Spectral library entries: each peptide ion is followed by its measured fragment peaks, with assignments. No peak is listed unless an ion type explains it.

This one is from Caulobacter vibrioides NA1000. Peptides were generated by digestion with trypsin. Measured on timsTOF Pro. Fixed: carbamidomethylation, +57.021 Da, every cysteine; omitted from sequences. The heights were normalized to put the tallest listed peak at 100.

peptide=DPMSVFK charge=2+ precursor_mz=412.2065
	(480.281 100) "y4"
	(294.179 41) "y2"
	(611.321 27) "y5"
	(344.131 19) "b3"
	(354.693 18) "y6++"
	(393.248 16) "y3"
	(326.121 15) "b3-H2O"
Posterior probability: 99%

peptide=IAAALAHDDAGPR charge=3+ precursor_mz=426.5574
	(767.338 100) "y7"
	(515.255 98) "y5"
	(630.291 77) "y6"
	(838.377 56) "y8"
	(400.230 49) "y4"
	(476.231 25) "y9++"
	(1022.514 24) "y10"
	(384.172 20) "y7++"
	(324.131 14) "internal-AHD"
	(312.169 13) "y3-NH3"
	(498.230 12) "y5-NH3"
	(613.259 12) "y6-NH3"
Posterior probability: 99%

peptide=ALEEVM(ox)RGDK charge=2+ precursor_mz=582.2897
	(1163.576 100) "prec"
	(550.292 26) "prec-CH4SO++"
	(979.448 16) "y8"
	(490.228 15) "y8++"
	(786.414 15) "y7-CH4SO"
	(850.410 11) "y7"
	(622.303 11) "y5"
	(1092.538 10) "y9"
	(915.452 9) "y8-CH4SO"
	(721.368 8) "y6"
	(657.368 6) "y6-CH4SO"
	(961.451 5) "y8-H2O"
	(314.171 3) "b3"
	(458.230 3) "y8-CH4SO++"
	(573.782 2) "prec-NH3++"
	(301.149 2) "y3-H2O"
	(475.263 2) "y4"
Posterior probability: 99%

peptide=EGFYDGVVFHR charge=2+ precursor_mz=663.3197
	(829.433 100) "y7"
	(714.406 94) "y6"
	(558.316 68) "y4"
	(992.498 65) "y8"
	(459.247 47) "y3"
	(1325.633 47) "prec"
	(654.314 22) "prec-H2O++"
	(334.140 17) "b3"
	(1139.567 17) "y9"
	(657.385 15) "y5"
	(312.178 14) "y2"
	(651.242 14) "b6-H2O"
	(594.221 9) "b5-H2O"
	(479.193 7) "b4-H2O"
	(612.233 6) "b5"
	(750.311 6) "b7-H2O"
	(336.120 6) "internal-YDG"
	(598.798 6) "y10++"
	(283.144 6) "internal-FY-CO"
	(469.210 5) "a4"
	(483.190 5) "internal-GFYD"
	(812.405 5) "y7-NH3"
	(316.128 5) "b3-H2O"
	(811.416 5) "y7-H2O"
	(740.327 5) "a7"
	(426.168 5) "internal-FYD"
	(279.097 4) "internal-YD"
	(697.378 4) "y6-NH3"
	(768.322 4) "b7"
	(295.153 3) "y2-NH3"
	(442.220 3) "y3-NH3"
	(311.139 3) "internal-FY"
	(497.204 3) "b4"
	(1121.559 2) "y9-H2O"
	(974.486 2) "y8-H2O"
	(669.251 2) "b6"
	(1196.585 2) "y10"
	(371.193 2) "internal-DGVV"
	(306.144 2) "a3"
	(272.122 2) "internal-DGV"
	(849.379 2) "b8-H2O"
	(641.256 2) "a6"
	(285.134 2) "internal-FH"
	(435.191 1) "internal-YDGV"
Posterior probability: 99%